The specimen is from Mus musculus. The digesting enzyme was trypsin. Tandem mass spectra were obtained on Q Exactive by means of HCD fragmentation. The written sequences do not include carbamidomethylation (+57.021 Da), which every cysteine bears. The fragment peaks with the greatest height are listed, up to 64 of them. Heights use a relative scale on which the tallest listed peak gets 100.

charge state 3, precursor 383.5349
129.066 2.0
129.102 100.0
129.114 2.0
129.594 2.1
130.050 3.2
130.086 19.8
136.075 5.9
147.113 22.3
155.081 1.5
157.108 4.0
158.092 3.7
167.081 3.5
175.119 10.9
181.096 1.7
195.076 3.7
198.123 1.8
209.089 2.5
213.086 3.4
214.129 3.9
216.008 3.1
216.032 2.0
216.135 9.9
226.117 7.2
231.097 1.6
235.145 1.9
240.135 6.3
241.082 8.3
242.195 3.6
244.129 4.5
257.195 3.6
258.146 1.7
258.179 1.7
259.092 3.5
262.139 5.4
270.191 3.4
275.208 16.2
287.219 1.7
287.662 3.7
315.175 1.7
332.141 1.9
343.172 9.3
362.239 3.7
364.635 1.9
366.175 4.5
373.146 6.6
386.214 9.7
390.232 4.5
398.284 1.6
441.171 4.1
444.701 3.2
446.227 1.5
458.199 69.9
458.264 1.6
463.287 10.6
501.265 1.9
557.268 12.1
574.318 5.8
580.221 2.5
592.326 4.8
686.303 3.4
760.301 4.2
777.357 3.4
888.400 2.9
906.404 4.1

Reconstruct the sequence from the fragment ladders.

The neutral mass of the precursor (m/z 383.5349, 3+) is 1147.583 Da.

Reading from the C-terminal end, the y series starts at water plus a proton (19.018):
y1 147.113: +128.095 = K
y2 275.208: +128.095 = K
y3 362.239: +87.031 = S
y4 463.287: +101.048 = T
y5 592.326: +129.039 = E
MH+ - last y ion: 556.26 = an unassigned stretch

b series, N-terminal end first, starting from the mass of a proton (1.007):
b2 214.129: +213.122 = possibly G + R, or N + V (order not shown)
b3 343.172: +129.043 = E
b4 458.199: +115.027 = D
b5 557.268: +99.069 = V
b6 686.303: +129.035 = E

Together the steps give <gap 213.122>EDVETSKK, with each open stretch written as its mass.

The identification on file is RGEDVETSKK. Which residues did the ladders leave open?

213.122 = RG (calculated 213.123)
Peptide mass: 1147.583 Da (calculated).

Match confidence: almost certain
Annotation: 129.102 y1-H2O+ | 129.114 a1+ | 129.594 y2-NH3++ | 130.086 y1-NH3+ | 147.113 y1+ | 198.123 int(SK-H2O) | 213.086 int(ET-H2O) | 214.129 b2+ | 216.135 int(SK) | 231.097 int(ET) | 257.195 y2-H2O+ | 258.179 y2-NH3+ | 275.208 y2+ | 287.662 y5-H2O++ | 315.175 a3+ | 343.172 b3+ | 362.239 y3+ | 441.171 b4-NH3+ | 446.227 int(ETSK) | 458.199 b4+ | 463.287 y4+ | 557.268 b5+ | 574.318 y5-H2O+ | 592.326 y5+ | 686.303 b6+